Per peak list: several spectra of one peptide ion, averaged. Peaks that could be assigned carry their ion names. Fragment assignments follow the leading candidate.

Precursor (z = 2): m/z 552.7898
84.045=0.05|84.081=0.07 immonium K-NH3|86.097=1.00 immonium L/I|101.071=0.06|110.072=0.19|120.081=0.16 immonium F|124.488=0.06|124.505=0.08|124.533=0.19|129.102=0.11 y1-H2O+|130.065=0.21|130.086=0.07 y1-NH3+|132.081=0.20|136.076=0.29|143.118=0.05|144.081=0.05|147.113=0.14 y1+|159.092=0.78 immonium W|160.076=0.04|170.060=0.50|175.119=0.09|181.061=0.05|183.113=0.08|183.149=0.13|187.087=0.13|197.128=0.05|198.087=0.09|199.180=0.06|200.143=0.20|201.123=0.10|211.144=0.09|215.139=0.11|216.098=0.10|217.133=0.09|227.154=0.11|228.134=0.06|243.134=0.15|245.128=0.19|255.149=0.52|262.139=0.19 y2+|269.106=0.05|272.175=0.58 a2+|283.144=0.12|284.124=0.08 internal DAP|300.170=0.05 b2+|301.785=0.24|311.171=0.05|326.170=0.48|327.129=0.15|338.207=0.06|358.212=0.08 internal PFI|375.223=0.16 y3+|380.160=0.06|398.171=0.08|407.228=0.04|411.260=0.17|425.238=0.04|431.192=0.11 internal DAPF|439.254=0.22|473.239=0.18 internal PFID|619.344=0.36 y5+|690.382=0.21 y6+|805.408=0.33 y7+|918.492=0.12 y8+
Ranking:
1. WLDAPFIDK (prob. 99%)
Modified residues: none | Intensity explained: 44% | Backbone bonds with an ion: 7 of 8 | Protein: Flap endonuclease Xni (ygdG, P38506) | Stretches of unproven order: P5-F6

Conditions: Sampled organism(s): Escherichia coli. The experiment used HCD for fragmentation.